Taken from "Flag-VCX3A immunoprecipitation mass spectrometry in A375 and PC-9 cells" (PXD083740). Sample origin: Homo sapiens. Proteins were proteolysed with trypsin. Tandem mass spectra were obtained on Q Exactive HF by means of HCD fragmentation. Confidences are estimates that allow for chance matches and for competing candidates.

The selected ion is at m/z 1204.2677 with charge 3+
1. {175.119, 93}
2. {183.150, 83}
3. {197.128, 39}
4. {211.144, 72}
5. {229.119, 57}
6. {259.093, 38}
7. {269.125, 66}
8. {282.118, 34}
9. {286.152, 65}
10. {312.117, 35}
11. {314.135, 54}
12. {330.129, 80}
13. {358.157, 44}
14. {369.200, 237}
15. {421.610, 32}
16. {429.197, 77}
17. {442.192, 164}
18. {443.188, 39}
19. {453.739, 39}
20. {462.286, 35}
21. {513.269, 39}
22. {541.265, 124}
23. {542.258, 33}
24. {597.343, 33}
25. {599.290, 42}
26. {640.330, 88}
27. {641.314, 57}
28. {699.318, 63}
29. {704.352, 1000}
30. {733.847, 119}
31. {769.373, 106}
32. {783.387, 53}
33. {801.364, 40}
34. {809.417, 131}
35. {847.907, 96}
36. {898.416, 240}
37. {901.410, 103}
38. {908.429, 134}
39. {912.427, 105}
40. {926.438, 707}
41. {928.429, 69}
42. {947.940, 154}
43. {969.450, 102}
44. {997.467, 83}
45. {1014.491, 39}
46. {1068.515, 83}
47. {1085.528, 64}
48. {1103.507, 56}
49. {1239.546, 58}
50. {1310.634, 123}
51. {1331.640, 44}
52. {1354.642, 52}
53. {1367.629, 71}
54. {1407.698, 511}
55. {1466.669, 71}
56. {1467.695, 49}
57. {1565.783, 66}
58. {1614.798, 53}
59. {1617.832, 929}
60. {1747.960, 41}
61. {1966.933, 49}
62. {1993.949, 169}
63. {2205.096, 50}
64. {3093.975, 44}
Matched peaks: 175.119 -> y1 +R; 369.200 -> y3 +GH; 699.318 -> y6 +SQD; 901.410 -> y8 +TT; 1014.491 -> y9 +L; 1085.528 -> y10 +A; 1310.634 -> y12 +PQ; 1407.698 -> y13 +P; 704.352 -> y13^2+; 1617.832 -> y15 +PL; 809.417 -> y15^2+; 1614.798 -> y30^2+; 286.152 -> b2 +ER; 599.290 -> b5 +PES; 926.438 -> b8 +PMV; 1239.546 -> b11 +PSE; 1367.629 -> b12 +Q; 1466.669 -> b13 +V; 733.847 -> b13^2+; 1565.783 -> b14 +V; 783.387 -> b14^2+; 847.907 -> b15^2+ +E; 912.427 -> b16^2+ +E; 947.940 -> b17^2+ +A; 1993.949 -> b18 +V; 997.467 -> b18^2+; 1068.515 -> y10-17; 269.125 -> b2-17; 908.429 -> b8-18; 183.150 -> int PL-28; 197.128 -> int VP; 211.144 -> int PL; 229.119 -> int VE; 259.093 -> int EE; 312.117 -> int EEA-18; 314.135 -> int PES; 330.129 -> int EEA; 358.157 -> int VEE; 429.197 -> int VEEA; 442.192 -> int PSEQ; 541.265 -> int PSEQV; 640.330 -> int PSEQVV
Proposed peptide: ERPESPMVPSEQVVEEAVPLPPQALTTSQDGHR
Probability correct: 99%
Chemical formula: C154H248N44O54S | Theoretical neutral mass: 3609.7733 Da | Precursor error: +2.2 ppm | Cleavages seen: 20 of 32 | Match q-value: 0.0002 | Source protein: FK506-binding protein 15 (FKBP15, Q5T1M5) | Residues: 975-1007 | Species: Homo sapiens | Observed mass: 3609.781 Da | Order not fixed by the main ion series: E1-R2, E4-S5, P6-V8, P9-E11, P19-L20, P22-Q23, S28-D30, G31-H32